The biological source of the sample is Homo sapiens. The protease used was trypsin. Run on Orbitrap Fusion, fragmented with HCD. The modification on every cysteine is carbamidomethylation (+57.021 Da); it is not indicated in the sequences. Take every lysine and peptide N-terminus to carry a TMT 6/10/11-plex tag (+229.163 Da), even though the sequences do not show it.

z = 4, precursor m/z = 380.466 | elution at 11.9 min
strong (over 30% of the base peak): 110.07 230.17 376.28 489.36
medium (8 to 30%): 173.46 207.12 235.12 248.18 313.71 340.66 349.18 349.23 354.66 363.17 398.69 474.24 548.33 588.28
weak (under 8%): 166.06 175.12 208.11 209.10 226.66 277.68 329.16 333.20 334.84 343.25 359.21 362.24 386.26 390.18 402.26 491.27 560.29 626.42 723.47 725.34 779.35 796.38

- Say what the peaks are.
  Imm-H 110.07, int PH-28 207.12, int HA 209.10, cleaved tag 230.17, int PH 235.12, y3^2 313.71, b4-17^2 354.66, b1 359.21, y4^2 362.24, b4^2 363.17, y1 376.28, b5-17^2 390.18, b5^2 398.69, b2 474.24, y2 489.36, a3 560.29, b3 588.28, y3 626.42, y4 723.47, b4 725.34, b5-17 779.35, b5 796.38

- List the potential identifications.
  EDNHAPHLK
Certainty: 99%
Not ruled out: none

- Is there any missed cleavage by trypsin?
  No, none.